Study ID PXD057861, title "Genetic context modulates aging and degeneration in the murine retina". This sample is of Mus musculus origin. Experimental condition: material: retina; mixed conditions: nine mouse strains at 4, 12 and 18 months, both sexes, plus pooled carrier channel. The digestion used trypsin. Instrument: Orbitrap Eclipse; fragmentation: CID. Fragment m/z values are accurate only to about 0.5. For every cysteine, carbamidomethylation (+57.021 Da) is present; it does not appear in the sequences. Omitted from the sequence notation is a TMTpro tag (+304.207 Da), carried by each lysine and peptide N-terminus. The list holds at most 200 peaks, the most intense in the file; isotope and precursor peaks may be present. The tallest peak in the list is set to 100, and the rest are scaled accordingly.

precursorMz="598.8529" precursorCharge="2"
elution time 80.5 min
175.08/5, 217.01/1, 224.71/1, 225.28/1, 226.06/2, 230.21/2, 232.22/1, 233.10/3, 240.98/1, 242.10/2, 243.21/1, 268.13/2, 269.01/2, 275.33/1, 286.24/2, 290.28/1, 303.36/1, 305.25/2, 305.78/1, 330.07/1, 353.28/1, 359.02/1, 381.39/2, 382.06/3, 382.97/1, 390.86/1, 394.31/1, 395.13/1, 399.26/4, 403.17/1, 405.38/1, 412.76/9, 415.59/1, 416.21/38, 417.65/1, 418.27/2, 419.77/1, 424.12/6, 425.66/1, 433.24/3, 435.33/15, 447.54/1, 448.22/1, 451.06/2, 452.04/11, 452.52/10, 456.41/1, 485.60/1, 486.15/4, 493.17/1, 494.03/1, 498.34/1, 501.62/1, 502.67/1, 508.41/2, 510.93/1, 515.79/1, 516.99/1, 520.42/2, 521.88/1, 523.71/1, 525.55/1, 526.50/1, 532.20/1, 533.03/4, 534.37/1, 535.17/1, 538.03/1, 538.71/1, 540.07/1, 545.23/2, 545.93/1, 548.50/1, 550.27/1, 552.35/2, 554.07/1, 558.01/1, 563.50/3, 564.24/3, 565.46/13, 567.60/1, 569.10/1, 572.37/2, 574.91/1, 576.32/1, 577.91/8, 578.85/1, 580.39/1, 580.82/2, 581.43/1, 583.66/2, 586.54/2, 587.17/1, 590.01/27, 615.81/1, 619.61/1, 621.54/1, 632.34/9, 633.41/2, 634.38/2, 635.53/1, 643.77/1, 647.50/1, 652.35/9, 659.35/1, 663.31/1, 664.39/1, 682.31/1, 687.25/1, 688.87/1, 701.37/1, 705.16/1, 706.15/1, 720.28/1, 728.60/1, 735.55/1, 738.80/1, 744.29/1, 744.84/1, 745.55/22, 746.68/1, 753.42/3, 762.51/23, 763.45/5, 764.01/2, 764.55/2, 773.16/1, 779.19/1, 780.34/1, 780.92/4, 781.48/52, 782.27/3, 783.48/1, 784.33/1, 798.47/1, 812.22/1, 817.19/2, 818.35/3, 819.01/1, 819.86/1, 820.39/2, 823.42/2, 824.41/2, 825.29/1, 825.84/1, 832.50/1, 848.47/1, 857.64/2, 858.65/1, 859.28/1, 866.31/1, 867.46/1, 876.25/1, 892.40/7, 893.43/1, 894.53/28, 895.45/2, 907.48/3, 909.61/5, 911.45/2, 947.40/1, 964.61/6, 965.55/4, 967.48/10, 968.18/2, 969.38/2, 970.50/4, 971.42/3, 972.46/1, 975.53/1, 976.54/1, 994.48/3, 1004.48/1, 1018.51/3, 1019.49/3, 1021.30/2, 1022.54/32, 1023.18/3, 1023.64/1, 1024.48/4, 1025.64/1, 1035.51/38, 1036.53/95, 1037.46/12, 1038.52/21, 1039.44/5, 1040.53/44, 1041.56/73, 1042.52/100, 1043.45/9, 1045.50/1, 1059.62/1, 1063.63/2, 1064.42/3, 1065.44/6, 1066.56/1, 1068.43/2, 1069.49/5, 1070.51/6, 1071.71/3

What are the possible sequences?
FLSELQR, high

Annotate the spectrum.
ion	m/z
y1	175.08
y3-NH3	399.26
y3	416.21
b1	452.04
y4	545.23
b2	565.46
precursor-H2O^2	590.01
y5	632.34
y5 13C	633.41
b3	652.35
y6	745.55
y6 13C	746.68
b4	781.48
b5	894.53
b5 13C	895.45
b6	1022.54

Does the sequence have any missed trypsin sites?
No site was missed.